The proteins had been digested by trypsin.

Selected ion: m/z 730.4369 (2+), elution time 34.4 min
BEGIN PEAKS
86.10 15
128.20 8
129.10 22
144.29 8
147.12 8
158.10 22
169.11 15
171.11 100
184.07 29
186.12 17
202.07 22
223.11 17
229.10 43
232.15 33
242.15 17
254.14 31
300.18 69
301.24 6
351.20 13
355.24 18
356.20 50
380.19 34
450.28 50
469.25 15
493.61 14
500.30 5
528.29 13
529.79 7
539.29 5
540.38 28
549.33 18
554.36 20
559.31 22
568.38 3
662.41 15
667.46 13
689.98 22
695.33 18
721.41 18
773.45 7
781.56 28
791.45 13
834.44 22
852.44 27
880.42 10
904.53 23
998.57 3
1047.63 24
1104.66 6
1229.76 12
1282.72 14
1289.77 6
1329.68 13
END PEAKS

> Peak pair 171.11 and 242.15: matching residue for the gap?
Gap 71.04: alanine (A), residue mass 71.04.

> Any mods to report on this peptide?
No reportable modification.

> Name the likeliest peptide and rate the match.
1) LGANSLLELVVFGK, probability 90%

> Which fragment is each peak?
- 86.10: immonium L/I
- 129.10: y1-H2O+
- 147.12: y1+
- 171.11: b2+
- 186.12: y2-H2O+
- 242.15: b3+
- 351.20: y3+
- 356.20: b4+
- 450.28: y4+
- 500.30: y9-H2O++
- 539.29: b6-NH3+
- 549.33: y5+
- 662.41: y6+
- 721.41: prec-H2O++
- 773.45: y7-H2O+
- 791.45: y7+
- 904.53: y8+
- 1104.66: y10+
- 1289.77: y12+
- 1329.68: y13-NH3+

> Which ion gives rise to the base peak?
The peak at m/z 171.11 is assigned to b2+, which represents the first 2 residues (LG), charge 1+.

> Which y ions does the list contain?
y1, y3, y4, y5, y6, y7, y8, y10 and y12.

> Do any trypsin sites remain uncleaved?
No, none.